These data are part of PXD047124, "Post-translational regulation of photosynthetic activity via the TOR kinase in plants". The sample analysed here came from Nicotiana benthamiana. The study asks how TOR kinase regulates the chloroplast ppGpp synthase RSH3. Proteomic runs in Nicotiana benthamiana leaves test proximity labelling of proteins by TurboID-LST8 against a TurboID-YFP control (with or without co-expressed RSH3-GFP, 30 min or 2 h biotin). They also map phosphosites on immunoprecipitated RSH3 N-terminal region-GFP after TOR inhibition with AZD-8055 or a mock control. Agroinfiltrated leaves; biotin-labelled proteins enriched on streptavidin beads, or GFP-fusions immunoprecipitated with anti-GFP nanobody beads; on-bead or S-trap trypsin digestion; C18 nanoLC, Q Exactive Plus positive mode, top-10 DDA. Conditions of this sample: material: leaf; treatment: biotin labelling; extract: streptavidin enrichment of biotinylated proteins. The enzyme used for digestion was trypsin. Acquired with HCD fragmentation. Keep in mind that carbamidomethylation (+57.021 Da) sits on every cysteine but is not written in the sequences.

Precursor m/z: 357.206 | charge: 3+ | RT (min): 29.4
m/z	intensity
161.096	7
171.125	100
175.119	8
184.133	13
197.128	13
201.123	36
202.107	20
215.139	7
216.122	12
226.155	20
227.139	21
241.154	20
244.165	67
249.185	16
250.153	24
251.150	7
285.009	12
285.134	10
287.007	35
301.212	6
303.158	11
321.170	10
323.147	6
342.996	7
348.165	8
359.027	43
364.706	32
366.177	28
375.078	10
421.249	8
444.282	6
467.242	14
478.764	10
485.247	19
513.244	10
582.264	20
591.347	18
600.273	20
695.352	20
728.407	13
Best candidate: LDIHFSIPK
Reliability: 99%
Other possibilities: none
Modifications: none
Chemical formula: C51H80N12O13
Calculated monoisotopic mass: 1068.5968 Da
Share of listed intensity explained: 40%
Observed mass: 1068.596 Da
Residues whose order the peaks leave open: S6-I7, P8-K9
Assigned peaks: a2 (201.123); y2-18 (226.155); y2-17 (227.139); y2 (244.165); y6^2+ (364.706); internal-DIH (366.177); y7^2+ (421.249); y4 (444.282); y8^2+ (478.764); internal-IHFS (485.247); internal-DIHF (513.244); y5 (591.347); b6-18 (695.352); y6 (728.407)